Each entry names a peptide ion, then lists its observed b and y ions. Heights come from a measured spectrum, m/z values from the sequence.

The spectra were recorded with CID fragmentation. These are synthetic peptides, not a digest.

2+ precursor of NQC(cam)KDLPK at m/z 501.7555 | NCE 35
147.113|5% y1
243.109|21% b2
244.166|74% y2
357.250|84% y3
380.176|1% b6^2
380.705|7% y6^2
403.139|13% b3
428.703|7% b7^2
444.734|15% y7^2
472.277|21% y4
531.234|5% b4
600.372|16% y5
646.261|83% b5
759.345|76% b6
760.402|100% y6
856.398|5% b7
888.461|1% y7

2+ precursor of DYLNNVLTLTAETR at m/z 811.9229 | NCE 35
276.167|11% y2
279.098|7% b2
392.182|7% b3
396.217|4% y7^2
405.209|22% y3
452.759|7% y8^2
476.246|47% y4
506.225|7% b4
559.314|7% y10^2
577.294|58% y5
620.267|4% b5
672.878|27% y12^2
690.378|31% y6
719.336|76% b6
754.409|13% y13^2
791.426|71% y7
832.420|24% b7
904.510|100% y8
933.468|13% b8
1003.578|22% y9
1046.552|20% b9
1117.621|33% y10
1147.599|27% b10
1218.636|9% b11
1231.664|24% y11
1344.748|2% y12
1347.679|11% b12
1448.727|7% b13